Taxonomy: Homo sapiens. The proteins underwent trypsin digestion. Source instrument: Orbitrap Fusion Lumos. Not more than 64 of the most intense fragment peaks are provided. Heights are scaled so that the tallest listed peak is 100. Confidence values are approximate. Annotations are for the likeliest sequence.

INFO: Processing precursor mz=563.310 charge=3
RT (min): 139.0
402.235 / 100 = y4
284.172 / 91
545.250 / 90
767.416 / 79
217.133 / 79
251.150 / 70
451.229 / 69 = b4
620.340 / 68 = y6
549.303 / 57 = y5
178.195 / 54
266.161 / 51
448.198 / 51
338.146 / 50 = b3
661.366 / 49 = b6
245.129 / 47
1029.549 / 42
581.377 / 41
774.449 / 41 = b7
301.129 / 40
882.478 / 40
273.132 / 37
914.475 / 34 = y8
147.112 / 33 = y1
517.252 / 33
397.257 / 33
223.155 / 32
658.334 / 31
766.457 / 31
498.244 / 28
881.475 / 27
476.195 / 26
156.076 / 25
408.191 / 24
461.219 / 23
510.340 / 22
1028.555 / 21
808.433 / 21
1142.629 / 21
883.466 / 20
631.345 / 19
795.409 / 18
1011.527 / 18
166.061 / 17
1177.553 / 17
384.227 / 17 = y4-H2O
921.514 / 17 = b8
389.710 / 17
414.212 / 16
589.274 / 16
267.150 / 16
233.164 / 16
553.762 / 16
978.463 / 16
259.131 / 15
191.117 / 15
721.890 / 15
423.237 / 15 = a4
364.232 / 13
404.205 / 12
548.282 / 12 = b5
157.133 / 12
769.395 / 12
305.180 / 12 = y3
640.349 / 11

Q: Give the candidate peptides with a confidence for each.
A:
#1 AEHIPLLFFAFPSAK [0.99]

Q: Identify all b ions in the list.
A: b3, b4, b5, b6, b7 and b8.